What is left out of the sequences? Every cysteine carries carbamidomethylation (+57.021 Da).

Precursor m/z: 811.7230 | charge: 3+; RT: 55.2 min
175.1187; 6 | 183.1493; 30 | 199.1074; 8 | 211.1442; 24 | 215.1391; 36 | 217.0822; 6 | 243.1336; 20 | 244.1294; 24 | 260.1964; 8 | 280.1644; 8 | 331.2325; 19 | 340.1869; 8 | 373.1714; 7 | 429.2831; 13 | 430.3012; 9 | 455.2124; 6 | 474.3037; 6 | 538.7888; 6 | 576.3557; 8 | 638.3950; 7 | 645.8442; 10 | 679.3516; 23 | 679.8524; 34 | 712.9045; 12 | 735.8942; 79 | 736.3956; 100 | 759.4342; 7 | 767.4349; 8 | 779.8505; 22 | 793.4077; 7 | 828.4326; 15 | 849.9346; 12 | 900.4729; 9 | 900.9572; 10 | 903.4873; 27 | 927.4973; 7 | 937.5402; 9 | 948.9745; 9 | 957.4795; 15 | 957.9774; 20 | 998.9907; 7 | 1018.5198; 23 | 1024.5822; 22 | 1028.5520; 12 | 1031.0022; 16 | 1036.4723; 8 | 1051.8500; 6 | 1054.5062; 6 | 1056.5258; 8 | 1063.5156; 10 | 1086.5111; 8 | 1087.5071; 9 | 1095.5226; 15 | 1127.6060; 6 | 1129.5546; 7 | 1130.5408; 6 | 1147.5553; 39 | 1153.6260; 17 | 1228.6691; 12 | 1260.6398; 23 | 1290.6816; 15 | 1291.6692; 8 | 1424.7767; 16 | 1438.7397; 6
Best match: SGVQ(deam)M(ox)NTNFFHESGLEAHVALK (0.98)
Mods: deamidation on Q4 and oxidation on M5
Theoretical neutral mass: 2432.1431 Da
Intensity explained: 27%
Backbone bonds with an ion: 14 of 21
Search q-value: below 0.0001
Protein match: Apolipoprotein B-100 (APOB, P04114)
Location: 897-918
Peak labels:
260.1964 y2
331.2325 y3
430.3012 y4
638.3950 y6
767.4349 y7
937.5402 y9
1024.5822 y10
1153.6260 y11
1290.6816 y12
645.8442 y12^2
849.9346 y15^2
900.4729 y16^2
957.4795 y17^2
1031.0022 y18^2
1095.5226 y19^2
244.1294 b3
373.1714 b4
948.9745 y17-17^2
1063.5156 y19-64^2
1086.5111 y19-18^2
957.9774 y17^2 M+1

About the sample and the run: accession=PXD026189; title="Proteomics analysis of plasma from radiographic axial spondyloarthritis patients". The sample was prepared from Homo sapiens. Recorded for this sample: material: depleted plasma; time: baseline; treatment: none (pre-treatment); clinical group: axial spondyloarthritis, non-responder. Cleaved with trypsin. These spectra were measured on Q Exactive HF.